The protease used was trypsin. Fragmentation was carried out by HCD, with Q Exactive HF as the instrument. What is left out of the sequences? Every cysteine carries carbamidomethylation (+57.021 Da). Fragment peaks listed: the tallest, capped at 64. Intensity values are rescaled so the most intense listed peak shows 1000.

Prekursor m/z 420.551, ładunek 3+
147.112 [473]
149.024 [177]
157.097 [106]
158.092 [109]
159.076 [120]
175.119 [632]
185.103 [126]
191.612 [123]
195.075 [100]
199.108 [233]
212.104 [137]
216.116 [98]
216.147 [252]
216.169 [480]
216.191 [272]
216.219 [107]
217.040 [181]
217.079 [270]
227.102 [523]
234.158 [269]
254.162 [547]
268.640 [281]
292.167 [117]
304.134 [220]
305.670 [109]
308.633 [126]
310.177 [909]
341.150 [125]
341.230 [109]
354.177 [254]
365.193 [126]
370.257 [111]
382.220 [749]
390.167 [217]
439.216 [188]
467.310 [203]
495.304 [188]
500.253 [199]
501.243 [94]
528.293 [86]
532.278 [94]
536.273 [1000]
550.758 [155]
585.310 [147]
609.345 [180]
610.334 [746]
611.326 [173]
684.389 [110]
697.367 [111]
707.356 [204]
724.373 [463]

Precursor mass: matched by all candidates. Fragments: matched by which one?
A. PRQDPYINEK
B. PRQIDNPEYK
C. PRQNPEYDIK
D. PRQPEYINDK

B - PRQIDNPEYK. Matching b and y ions: 4 for A, 12 for B, 4 for C and 4 for D.

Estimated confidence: confident
Assigned peaks: 147.11 [y1] | 191.61 [b3^2] | 199.11 [int PE-CO] | 212.10 [int NP] | 227.10 [int PE] | 254.16 [b2] | 268.64 [y4^2] | 292.17 [y2-H2O] | 305.67 [b5^2] | 310.18 [y2] | 354.18 [b6-NH3^2] | 365.19 [b3-NH3] | 382.22 [b3] | 390.17 [int PEY] | 439.22 [y3] | 467.31 [a4] | 495.30 [b4] | 536.27 [y4] | 610.33 [b5] | 707.36 [b6-NH3] | 724.37 [b6]